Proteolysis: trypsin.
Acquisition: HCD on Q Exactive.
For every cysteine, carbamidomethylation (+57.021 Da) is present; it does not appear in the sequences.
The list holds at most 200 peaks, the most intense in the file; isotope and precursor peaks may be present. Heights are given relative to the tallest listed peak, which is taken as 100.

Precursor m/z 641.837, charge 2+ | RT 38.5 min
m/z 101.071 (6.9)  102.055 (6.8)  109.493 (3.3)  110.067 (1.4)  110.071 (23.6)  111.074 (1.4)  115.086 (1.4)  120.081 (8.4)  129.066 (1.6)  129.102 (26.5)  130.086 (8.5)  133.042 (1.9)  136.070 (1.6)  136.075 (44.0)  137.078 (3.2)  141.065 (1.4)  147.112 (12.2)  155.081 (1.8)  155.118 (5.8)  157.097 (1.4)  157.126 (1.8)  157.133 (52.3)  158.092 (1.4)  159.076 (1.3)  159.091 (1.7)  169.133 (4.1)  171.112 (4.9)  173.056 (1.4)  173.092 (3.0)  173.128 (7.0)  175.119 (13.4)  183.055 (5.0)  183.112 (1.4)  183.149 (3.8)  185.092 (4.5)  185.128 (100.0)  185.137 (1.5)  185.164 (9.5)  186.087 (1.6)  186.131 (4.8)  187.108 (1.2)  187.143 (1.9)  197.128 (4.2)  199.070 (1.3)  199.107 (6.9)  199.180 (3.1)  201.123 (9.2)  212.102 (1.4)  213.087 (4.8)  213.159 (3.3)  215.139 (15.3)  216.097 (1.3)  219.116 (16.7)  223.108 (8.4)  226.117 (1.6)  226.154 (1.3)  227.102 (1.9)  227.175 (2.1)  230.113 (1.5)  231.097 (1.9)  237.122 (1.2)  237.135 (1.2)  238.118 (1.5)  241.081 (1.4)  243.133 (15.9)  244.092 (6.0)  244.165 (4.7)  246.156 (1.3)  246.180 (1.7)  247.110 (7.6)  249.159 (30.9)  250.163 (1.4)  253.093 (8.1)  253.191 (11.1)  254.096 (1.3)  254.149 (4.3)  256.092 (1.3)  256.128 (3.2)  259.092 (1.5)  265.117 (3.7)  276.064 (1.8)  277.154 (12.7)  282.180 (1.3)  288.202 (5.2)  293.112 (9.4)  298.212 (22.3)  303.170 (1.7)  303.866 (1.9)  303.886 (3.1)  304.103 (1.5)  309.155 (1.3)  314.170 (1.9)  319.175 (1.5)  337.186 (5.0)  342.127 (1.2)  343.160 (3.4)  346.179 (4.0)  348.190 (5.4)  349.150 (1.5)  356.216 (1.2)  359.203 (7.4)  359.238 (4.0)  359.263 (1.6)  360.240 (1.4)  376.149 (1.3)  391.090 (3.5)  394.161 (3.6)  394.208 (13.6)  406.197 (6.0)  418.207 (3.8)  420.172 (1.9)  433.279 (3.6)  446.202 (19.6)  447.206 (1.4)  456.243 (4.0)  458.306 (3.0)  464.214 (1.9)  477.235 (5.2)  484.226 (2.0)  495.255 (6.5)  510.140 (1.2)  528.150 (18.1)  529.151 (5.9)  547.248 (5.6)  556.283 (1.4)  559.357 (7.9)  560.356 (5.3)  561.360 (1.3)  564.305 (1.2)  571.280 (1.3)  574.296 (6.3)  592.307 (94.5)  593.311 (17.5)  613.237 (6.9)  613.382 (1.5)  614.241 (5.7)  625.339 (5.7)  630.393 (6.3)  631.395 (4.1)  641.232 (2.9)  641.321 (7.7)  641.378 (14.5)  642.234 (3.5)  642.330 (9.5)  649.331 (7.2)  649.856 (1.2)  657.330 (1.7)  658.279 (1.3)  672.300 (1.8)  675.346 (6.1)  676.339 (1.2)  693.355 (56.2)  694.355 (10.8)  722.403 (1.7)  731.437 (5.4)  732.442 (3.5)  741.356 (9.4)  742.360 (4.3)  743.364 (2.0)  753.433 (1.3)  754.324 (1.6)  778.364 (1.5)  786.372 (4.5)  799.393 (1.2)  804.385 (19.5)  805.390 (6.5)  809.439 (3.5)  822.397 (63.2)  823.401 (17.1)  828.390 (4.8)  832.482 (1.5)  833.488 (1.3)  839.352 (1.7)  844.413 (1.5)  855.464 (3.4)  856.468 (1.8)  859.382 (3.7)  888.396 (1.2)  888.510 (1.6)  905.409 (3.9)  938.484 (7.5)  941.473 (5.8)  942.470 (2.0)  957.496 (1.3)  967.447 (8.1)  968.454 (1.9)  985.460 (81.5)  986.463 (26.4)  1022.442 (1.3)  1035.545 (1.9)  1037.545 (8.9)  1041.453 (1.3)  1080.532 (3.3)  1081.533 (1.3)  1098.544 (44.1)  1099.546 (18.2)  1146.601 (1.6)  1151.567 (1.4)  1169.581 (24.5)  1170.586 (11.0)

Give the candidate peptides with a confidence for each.
IALYETPTGW[Trp->Kynurenin]K
Match confidence: strong, 90%

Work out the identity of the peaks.
102.055 = E immonium | 129.102 = y1-H2O | 130.086 = y1-NH3 | 136.075 = Y immonium | 137.078 = Y immonium 13C | 141.065 = internal-TG-H2O | 147.112 = y1 | 157.133 = a2 | 159.076 = internal-TG | 159.091 = W immonium | 171.112 = internal-TP-CO | 185.128 = b2 | 199.107 = internal-TP | 213.087 = internal-ET-H2O | 231.097 = internal-ET | 238.118 = internal-PTG-H2O | 249.159 = internal-LY-CO | 250.163 = internal-LY-CO 13C | 256.128 = internal-PTG | 265.117 = internal-YE-CO | 277.154 = internal-LY | 293.112 = internal-YE | 298.212 = b3 | 319.175 = y2-H2O | 337.186 = y2 | 348.190 = internal-ALY | 349.150 = internal-TGW[Trp->Kynurenin] | 376.149 = internal-YET-H2O | 394.161 = internal-YET | 394.208 = y3 | 406.197 = internal-LYE | 446.202 = internal-PTGW[Trp->Kynurenin] | 447.206 = internal-PTGW[Trp->Kynurenin] 13C | 477.235 = internal-ALYE | 484.226 = y8-H2O^2 | 495.255 = y4 | 574.296 = y5-H2O | 592.307 = y5 | 593.311 = y5 13C | 675.346 = y6-H2O | 693.355 = y6 | 694.355 = y6 13C | 804.385 = y7-H2O | 805.390 = y7-H2O 13C | 822.397 = y7 | 823.401 = y7 13C | 967.447 = y8-H2O | 968.454 = y8-H2O 13C | 985.460 = y8 | 986.463 = y8 13C | 1080.532 = y9-H2O | 1081.533 = y9-H2O 13C | 1098.544 = y9 | 1099.546 = y9 13C | 1151.567 = y10-H2O | 1169.581 = y10 | 1170.586 = y10 13C